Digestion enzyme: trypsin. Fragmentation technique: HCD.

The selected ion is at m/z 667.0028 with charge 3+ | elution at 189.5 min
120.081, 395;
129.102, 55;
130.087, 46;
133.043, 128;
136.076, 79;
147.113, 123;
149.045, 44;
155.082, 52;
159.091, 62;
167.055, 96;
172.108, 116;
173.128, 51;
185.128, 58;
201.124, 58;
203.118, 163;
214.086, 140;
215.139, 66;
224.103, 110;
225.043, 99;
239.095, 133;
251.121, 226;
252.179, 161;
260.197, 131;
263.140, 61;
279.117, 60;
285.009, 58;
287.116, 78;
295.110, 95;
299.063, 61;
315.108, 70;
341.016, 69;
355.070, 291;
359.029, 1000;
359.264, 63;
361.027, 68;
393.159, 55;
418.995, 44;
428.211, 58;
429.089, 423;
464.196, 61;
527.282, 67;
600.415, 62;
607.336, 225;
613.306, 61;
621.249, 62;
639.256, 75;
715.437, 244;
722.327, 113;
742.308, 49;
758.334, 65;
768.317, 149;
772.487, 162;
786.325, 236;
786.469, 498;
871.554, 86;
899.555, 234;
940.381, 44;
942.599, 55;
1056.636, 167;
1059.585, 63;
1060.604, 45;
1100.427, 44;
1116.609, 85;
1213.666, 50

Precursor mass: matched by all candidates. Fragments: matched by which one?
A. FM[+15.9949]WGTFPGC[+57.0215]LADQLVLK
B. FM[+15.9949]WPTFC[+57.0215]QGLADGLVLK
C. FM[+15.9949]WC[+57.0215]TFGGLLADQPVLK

Selected: A, FM[+15.9949]WGTFPGC[+57.0215]LADQLVLK.

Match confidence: 0.99
Explained peaks: 147.113 [y1+], 260.197 [y2+], 359.264 [y3+], 600.415 [y5+], 715.437 [y6+], 786.469 [y7+], 899.555 [y8+], 1059.585 [y9+], 1116.609 [y10+], 1213.666 [y11+], 607.336 [y11++], 295.110 [b2+], 639.256 [b5+], 786.325 [b6+], 1100.427 [b9+], 129.102 [y1-H2O+], 130.087 [y1-NH3+], 621.249 [b5-H2O+], 722.327 [b6-CH4SO+], 768.317 [b6-H2O+], 758.334 [a6+], 428.211 [internal LADQ], 120.081 [Imm-F], 133.043 [Imm-C(cam)], 159.091 [Imm-W]